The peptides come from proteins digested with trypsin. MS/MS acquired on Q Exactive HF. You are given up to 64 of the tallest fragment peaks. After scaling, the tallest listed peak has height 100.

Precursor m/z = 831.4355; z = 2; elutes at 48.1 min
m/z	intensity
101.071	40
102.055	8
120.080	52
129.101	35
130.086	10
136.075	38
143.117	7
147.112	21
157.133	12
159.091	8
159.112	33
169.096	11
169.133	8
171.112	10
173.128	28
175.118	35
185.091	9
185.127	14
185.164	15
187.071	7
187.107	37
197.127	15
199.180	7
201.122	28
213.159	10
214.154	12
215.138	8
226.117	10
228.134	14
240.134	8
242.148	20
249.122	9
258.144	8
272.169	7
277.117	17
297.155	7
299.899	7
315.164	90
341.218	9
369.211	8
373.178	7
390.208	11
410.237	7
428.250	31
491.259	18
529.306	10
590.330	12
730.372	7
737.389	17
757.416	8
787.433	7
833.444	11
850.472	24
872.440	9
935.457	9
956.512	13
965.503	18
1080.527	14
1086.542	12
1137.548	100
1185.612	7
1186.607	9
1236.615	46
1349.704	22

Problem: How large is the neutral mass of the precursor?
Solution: The m/z less the proton mass (1.00728), all multiplied by 2, is 1660.856 Da.

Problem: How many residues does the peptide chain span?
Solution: 15 amino acid residues.

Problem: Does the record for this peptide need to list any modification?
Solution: No, there is none to report.

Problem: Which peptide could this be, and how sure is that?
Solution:
#1 TVFEVDVDEVGPSLR, probability 0.90

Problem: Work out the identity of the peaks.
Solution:
  120.080 imm(F)
  175.118 y1
  201.122 b2
  173.128 a2
  1086.542 y10
  529.306 y5
  872.440 y8
  1186.607 y11 isotope
  757.416 y7
  102.055 imm(E)
  1185.612 y11

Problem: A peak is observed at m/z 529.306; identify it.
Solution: The ion y5 accounts for m/z 529.306: the last 5 residues (GPSLR), charge 1+.

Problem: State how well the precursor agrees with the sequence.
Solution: The m/z should be 831.4227 in theory, so the error is +15.4 ppm.